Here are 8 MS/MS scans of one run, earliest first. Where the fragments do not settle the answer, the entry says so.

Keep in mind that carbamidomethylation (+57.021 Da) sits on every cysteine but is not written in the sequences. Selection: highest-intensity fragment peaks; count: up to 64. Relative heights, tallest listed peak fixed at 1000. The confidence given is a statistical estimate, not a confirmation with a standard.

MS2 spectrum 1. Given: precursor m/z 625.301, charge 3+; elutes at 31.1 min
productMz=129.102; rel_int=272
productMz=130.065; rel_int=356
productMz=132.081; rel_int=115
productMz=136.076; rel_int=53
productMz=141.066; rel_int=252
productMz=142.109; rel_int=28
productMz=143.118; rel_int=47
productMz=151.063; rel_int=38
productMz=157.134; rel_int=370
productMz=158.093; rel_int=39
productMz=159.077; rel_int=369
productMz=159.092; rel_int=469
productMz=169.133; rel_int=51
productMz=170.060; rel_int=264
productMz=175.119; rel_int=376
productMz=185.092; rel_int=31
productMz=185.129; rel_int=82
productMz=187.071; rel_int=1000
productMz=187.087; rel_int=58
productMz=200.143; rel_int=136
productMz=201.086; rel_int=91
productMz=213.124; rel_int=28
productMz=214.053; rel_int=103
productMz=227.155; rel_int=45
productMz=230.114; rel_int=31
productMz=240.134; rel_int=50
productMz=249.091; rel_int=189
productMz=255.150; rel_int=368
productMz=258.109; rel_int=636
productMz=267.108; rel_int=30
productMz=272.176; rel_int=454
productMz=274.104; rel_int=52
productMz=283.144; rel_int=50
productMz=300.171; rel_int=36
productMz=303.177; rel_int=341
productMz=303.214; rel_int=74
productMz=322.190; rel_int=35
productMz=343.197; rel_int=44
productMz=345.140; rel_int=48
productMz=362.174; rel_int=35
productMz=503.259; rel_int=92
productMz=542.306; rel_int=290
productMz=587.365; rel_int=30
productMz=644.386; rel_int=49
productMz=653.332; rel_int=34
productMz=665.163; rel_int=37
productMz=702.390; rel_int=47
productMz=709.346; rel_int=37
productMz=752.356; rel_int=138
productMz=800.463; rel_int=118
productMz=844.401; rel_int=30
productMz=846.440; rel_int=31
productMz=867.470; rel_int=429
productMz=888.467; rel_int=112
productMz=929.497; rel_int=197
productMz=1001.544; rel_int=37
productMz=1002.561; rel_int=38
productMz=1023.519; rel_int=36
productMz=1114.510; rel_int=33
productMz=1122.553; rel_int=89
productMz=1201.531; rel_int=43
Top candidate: GEAISGEEAERLEAEQR - 90%
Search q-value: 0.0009 | Order not shown by the fragments: G1-E2, S5-E13, A14-E15
Peak annotations:
- 175.119: y1
- 303.177: y2
- 503.259: y4
- 752.356: y13++
- 187.071: b2
- 258.109: b3
- 158.093: y1-NH3
- 159.077: a2
- 230.114: a3
- 274.104: internal SGE

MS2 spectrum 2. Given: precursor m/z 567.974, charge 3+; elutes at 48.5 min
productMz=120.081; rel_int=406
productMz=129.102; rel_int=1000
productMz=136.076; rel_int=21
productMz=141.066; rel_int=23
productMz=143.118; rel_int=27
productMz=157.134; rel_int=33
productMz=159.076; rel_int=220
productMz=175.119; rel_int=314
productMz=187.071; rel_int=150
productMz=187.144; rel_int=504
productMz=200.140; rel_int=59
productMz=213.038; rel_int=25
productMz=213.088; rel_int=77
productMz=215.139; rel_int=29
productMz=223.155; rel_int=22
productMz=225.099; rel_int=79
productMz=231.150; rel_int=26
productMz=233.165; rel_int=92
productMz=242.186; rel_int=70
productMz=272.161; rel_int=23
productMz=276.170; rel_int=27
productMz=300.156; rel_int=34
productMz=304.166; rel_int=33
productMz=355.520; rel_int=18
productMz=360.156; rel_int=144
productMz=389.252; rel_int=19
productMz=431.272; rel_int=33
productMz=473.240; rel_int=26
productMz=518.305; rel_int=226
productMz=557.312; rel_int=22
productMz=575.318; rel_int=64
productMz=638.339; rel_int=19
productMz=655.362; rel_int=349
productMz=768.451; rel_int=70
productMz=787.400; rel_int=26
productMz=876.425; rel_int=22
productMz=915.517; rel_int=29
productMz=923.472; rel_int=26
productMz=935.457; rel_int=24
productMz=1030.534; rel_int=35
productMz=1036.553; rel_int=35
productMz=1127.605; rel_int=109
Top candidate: DAIKFPDFIHSQKR - 99%
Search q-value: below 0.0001 | Order not shown by the fragments: D1-A2, K4-F5, Q12-K13
Peak annotations:
- 175.119: y1
- 431.272: y3
- 518.305: y4
- 655.362: y5
- 768.451: y6
- 915.517: y7
- 1030.534: y8
- 1127.605: y9
- 187.071: b2
- 300.156: b3
- 575.318: b5
- 787.400: b7
- 638.339: y5-NH3
- 557.312: b5-H2O
- 159.076: a2
- 272.161: a3
- 213.088: internal PD
- 225.099: internal HS
- 242.186: internal IK
- 276.170: internal KF
- 360.156: internal FPD
- 389.252: internal IKF
- 473.240: internal PDFI
- 120.081: imm F

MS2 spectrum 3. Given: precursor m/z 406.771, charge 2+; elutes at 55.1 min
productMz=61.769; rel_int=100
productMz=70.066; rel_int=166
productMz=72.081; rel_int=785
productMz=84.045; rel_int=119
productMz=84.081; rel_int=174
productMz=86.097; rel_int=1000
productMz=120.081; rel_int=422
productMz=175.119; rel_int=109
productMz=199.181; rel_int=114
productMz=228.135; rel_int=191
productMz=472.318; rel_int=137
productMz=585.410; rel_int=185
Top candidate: AGVLLALR - 90%
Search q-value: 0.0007 | Order not shown by the fragments: A1-V3, L5-L7
Peak annotations:
- 175.119: y1
- 472.318: y4
- 585.410: y5
- 228.135: b3
- 72.081: imm V
- 86.097: imm L/I

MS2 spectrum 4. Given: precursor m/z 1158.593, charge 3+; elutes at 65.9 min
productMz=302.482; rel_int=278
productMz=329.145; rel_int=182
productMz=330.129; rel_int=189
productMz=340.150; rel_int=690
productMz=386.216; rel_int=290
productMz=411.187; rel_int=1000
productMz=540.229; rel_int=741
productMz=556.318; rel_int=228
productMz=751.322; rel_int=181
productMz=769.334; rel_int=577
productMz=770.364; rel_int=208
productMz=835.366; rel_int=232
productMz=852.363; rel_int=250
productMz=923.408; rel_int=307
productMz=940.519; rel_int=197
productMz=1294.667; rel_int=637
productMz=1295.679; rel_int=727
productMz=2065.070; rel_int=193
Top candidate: (-17.03)-QVEAEQTTASGLVIPDTAKEKPQEGEVVAVGPGR - 60%
Peak annotations:
- 386.216: y4
- 556.318: y6
- 940.519: y10
- 1294.667: y13
- 340.150: b3
- 411.187: b4
- 540.229: b5
- 769.334: b7
- 751.322: b7-H2O
- 852.363: b8-H2O
- 923.408: b9-H2O
- 329.145: internal AEQ
- 330.129: internal EAE
- 1295.679: y13 iso1

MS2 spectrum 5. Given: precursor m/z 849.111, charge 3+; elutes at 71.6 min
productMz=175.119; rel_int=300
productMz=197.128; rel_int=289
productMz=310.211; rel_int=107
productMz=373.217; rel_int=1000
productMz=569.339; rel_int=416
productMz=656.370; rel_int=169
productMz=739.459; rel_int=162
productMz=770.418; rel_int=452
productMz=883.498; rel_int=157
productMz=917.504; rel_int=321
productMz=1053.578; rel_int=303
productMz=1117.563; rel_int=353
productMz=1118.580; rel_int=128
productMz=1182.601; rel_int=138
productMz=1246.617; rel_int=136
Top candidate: MAKPVIVATQM(+15.99)LESM(+15.99)INSPVPTR - 80%; M(+15.99)AKPVIVATQMLESM(+15.99)INSPVPTR - 10%
Same sequence; the site is what is uncertain.
Peak annotations for the leading candidate:
- 175.119: y1
- 373.217: y3
- 569.339: y5
- 656.370: y6
- 770.418: y7
- 883.498: y8
- 1117.563: y10
- 1246.617: y11
- 739.459: b7
- 197.128: internal PV
- 310.211: internal PVI

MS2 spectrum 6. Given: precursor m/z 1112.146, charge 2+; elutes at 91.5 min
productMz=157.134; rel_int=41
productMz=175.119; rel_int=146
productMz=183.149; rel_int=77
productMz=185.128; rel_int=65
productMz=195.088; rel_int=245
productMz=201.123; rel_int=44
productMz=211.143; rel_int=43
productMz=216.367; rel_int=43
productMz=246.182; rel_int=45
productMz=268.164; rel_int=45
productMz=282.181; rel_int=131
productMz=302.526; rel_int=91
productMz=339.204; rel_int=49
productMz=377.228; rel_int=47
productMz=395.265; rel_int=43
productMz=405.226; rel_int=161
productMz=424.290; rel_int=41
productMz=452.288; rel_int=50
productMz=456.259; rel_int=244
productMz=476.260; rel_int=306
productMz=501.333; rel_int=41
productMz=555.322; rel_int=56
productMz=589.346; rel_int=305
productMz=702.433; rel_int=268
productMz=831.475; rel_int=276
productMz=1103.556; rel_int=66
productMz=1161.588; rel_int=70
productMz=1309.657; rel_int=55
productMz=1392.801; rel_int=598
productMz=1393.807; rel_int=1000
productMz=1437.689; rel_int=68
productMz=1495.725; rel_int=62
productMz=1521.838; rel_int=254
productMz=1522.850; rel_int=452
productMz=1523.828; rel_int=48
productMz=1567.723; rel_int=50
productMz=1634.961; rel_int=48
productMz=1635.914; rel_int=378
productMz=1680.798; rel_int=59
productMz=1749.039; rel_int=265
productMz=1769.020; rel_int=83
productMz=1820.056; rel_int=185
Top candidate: HGPIALIEPGQPVFVLVPSPR - 90%
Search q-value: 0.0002 | Protein: Glutamine--fructose-6-phosphate transaminase (Isomerizing) (glmS, A0ACD4B807) | Order not shown by the fragments: H1-G2, P3-I4, P9-L16, P18-P20
Peak annotations:
- 175.119: y1
- 456.259: y4
- 555.322: y5
- 1392.801: y13
- 1521.838: y14
- 195.088: b2
- 405.226: b4
- 476.260: b5
- 589.346: b6
- 702.433: b7
- 831.475: b8
- 377.228: a4
- 157.134: internal IA-CO
- 183.149: internal PI-CO
- 185.128: internal IA
- 211.143: internal PI
- 268.164: internal GPI
- 282.181: internal PIA
- 339.204: internal GPIA
- 395.265: internal PIAL
- 1393.807: y13 iso1
- 1522.850: y14 iso1

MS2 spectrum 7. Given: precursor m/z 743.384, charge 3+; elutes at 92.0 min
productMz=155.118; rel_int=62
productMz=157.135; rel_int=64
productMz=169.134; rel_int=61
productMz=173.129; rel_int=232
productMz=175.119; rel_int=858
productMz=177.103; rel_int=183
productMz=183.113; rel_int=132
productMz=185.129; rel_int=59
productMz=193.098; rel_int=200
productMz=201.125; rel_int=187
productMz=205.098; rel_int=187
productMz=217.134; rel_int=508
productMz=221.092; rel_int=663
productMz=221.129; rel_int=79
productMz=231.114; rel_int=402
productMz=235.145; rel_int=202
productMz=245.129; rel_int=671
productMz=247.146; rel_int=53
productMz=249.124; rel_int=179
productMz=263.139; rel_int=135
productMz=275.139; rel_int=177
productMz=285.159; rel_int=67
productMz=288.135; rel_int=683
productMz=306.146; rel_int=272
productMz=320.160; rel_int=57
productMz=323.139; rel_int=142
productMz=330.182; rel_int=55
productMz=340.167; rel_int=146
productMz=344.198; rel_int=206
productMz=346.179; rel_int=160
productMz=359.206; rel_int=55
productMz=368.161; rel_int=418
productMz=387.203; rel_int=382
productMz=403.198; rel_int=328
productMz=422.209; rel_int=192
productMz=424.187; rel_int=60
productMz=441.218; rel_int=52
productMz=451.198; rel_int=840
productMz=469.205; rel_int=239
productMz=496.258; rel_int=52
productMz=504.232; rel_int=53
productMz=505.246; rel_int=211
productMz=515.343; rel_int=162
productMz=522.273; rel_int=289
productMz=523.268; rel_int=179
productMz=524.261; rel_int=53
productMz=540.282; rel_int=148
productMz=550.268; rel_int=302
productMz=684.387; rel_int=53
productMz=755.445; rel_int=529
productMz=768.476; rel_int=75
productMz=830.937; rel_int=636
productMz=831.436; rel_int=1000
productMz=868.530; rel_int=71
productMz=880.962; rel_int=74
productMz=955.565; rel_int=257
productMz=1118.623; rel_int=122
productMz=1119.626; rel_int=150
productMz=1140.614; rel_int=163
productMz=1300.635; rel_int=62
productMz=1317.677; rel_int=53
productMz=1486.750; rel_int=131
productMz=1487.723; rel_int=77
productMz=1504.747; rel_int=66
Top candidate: YGFTVPFVCGATNLGEALRR - 90%
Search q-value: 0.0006 | Protein: Pyridoxal 5'-phosphate synthase subunit PdxS (pdxS, A0AAD3X558) | Order not shown by the fragments: Y1-G2, P6-V8, C9-E16, A17-R19
Peak annotations:
- 175.119: y1
- 515.343: y4
- 1317.677: y12
- 830.937: y15++
- 221.092: b2
- 368.161: b3
- 469.205: b4
- 684.387: y6-NH3
- 1140.614: y11-NH3
- 1300.635: y12-NH3
- 451.198: b4-H2O
- 550.268: b5-H2O
- 193.098: a2
- 340.167: a3
- 441.218: a4
- 285.159: internal NLG
- 288.135: internal GFT-H2O
- 306.146: internal GFT
- 344.198: internal VPF
- 504.232: internal PFVC
- 831.436: y15++ iso1

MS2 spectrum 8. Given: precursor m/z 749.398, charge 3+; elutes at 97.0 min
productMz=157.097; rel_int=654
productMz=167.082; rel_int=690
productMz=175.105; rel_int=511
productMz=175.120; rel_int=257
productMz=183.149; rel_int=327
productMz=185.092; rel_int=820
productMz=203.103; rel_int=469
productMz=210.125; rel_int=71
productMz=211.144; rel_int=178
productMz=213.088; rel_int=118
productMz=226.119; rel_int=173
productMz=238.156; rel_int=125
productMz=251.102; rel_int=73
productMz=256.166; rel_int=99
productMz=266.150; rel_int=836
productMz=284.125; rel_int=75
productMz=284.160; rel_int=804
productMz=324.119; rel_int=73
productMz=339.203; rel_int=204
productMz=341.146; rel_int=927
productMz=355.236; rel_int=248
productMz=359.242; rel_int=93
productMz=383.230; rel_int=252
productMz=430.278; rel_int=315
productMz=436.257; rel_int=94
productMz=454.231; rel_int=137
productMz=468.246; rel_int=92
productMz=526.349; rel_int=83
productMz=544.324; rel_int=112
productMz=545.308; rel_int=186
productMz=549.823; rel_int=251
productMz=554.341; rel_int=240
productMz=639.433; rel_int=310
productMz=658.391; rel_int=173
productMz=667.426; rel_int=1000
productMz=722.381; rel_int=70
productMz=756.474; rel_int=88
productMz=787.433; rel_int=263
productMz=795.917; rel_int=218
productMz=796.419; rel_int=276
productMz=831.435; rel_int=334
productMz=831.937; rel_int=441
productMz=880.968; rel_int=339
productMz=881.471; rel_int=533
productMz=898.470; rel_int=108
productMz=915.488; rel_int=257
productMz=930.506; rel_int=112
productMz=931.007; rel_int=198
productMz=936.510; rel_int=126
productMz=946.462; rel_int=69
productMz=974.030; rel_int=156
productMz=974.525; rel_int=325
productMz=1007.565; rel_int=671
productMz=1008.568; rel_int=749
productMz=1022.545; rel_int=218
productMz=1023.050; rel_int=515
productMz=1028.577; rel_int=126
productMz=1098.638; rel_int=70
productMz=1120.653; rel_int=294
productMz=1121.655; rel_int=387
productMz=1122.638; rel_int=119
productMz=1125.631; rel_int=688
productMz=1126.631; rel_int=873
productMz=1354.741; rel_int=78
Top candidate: TTPSVVAFTEDGERLVGQLAR - 99%
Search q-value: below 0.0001 | Protein: Chaperone protein DnaK (dnaK_1, A0A4Y4B509) | Order not shown by the fragments: P3-S4, T9-D11, G12-R14, L15-V16, G17-Q18, L19-A20
Peak annotations:
- 175.120: y1
- 359.242: y3
- 544.324: y5
- 756.474: y7
- 1098.638: y10
- 549.823: y10++
- 722.381: y13++
- 795.917: y14++
- 831.435: y15++
- 880.968: y16++
- 930.506: y17++
- 1022.545: y19++
- 203.103: b2
- 185.092: b2-H2O
- 468.246: b5-H2O
- 175.105: a2
- 266.150: internal PSV-H2O
- 284.160: internal PSV
- 383.230: internal PSVV
- 796.419: y14++ iso1
- 831.937: y15++ iso1
- 881.471: y16++ iso1
- 931.007: y17++ iso1
- 1023.050: y19++ iso1
Further peaks fit a co-eluting peptide: RGALGVLPQDLPLQELDAAIR, charge 3, m/z 749.09; its peaks: y4 430.278, y5 545.308, b6 554.341, y6 658.391, b7 667.426, y7 787.433, y8 915.488, b10 1007.565, y9 1028.577, b11 1120.653, y10 1125.631

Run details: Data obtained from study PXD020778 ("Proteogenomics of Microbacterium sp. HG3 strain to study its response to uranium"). Taxon: Microbacterium sp. Conditions of this sample: strain: HG3. Proteins were digested with trypsin. The instrument used was Q Exactive HF.